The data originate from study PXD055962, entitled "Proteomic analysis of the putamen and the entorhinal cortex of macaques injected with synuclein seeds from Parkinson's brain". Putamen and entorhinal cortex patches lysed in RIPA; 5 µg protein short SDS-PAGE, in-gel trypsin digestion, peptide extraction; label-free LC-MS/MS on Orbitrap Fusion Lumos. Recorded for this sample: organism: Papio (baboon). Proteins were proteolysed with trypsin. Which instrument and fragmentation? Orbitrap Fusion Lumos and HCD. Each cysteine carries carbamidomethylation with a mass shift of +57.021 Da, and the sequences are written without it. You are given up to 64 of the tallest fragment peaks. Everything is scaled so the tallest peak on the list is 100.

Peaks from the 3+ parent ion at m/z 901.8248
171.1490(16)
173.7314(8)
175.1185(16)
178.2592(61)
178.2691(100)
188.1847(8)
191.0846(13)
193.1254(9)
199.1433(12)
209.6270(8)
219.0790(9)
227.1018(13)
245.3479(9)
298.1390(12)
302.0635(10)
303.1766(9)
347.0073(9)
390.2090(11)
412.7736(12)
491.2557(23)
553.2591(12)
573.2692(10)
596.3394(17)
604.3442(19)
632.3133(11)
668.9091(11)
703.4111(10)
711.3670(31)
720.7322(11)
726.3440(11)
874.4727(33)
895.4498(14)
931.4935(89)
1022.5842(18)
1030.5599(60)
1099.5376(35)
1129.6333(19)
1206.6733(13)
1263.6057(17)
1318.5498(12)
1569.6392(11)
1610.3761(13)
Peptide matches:
1) VVIPQGSILDPSPEAAVVGGNVLTSQR (prob. 99%)
Modified residues: none; Molecular formula: C118H199N33O39; Calculated mass: 2702.4603 Da; Explained intensity: 48%; Bonds covered: 13 of 26; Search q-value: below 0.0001; From protein: 5-oxoprolinase, ATP-hydrolysing (OPLAH, A0A2I3MWN0); Neutral mass: 2702.453 Da
Fragment assignments: 171.1490 is a(2); 175.1185 is y(1); 199.1433 is b(2); 227.1018 is int. PE; 298.1390 is int. PEA; 303.1766 is y(2); 390.2090 is y(3); 491.2557 is y(4); 553.2591 is int. PSPEAA; 596.3394 is int. PQGSIL; 604.3442 is y(5); 703.4111 is y(6); 874.4727 is y(8); 931.4935 is y(9); 1022.5842 is b(10); 1030.5599 is y(10); 1129.6333 is y(11); 1206.6733 is b(12)